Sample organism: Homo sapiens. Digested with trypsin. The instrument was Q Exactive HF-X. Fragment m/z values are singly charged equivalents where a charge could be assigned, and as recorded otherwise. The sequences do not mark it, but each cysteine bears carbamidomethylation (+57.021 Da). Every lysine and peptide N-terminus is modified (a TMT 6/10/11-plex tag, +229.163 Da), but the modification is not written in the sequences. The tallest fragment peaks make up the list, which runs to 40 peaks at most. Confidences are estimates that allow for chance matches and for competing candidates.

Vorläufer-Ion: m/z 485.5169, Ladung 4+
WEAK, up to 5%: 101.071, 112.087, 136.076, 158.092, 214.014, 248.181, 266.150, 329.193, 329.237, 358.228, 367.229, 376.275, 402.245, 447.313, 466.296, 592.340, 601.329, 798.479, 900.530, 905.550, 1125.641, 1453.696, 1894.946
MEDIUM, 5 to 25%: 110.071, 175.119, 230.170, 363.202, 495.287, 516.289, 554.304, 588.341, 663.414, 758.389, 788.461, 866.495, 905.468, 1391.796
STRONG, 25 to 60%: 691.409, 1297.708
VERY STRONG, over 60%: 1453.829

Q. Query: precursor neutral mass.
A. It comes to 1938.038 Da, via (m/z − 1.00728) × 4.

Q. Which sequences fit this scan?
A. QHPVPPPAQNQNQVR - 99%

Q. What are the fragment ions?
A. Q immonium 101.071; H immonium 110.071; R-NH3 immonium 112.087; y1-NH3+ 158.092; y1+ 175.119; whole tag 230.170; internal PPA 266.150; b1+ 358.228; internal PPPA 363.202; y3+ 402.245; b2+ 495.287; y4+ 516.289; b3+ 592.340; a4+ 663.414; b4+ 691.409; y6+ 758.389; b5+ 788.461